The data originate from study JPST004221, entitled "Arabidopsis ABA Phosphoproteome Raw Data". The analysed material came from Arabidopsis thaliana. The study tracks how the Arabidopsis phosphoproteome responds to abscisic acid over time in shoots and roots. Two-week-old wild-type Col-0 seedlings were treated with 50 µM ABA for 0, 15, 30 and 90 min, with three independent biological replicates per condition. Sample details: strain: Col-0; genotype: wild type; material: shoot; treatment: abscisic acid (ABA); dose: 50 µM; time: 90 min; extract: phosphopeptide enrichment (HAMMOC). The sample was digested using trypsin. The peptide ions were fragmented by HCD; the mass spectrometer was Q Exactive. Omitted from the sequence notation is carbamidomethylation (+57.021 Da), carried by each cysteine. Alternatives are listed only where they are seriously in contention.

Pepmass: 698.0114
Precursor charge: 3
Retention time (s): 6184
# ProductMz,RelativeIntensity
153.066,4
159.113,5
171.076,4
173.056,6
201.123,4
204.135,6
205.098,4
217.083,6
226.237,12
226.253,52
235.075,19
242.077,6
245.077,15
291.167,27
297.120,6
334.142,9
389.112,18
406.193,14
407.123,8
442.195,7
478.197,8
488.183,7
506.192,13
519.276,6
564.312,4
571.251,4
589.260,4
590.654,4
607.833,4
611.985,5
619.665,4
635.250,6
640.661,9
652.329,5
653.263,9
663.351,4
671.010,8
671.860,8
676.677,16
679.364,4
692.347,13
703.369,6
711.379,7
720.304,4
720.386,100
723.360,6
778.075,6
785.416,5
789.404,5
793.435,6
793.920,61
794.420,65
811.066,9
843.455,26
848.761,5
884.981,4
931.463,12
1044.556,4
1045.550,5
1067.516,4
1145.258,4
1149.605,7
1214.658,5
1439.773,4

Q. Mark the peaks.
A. 204.135 y2; 291.167 y3; 406.193 y4; 519.276 y5; 931.463 y8; 1044.556 y9; 1214.658 y11; 607.833 y11^2+; 671.860 y12^2+; 1439.773 y13; 720.386 y13^2+; 793.920 y14^2+; 843.455 y15^2+; 640.661 y17^3+; 173.056 b2; 407.123 b4; 506.192 b5; 653.263 b6; 663.351 y12-17^2+; 711.379 y13-18^2+; 785.416 y14-17^2+; 242.077 b3-18; 389.112 b4-18; 442.195 b5-64; 488.183 b5-18; 589.260 b6-64; 635.250 b6-18; 478.197 a5; 676.677 parent-64^3+; 235.075 int SM[Oxidation]; 334.142 int SM[Oxidation]V; 794.420 y14^2+ isotope; 1045.550 y9 isotope

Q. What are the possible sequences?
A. GDSM[Oxidation]VFPQGLLHFQLN[Deamidated]SGK, very strong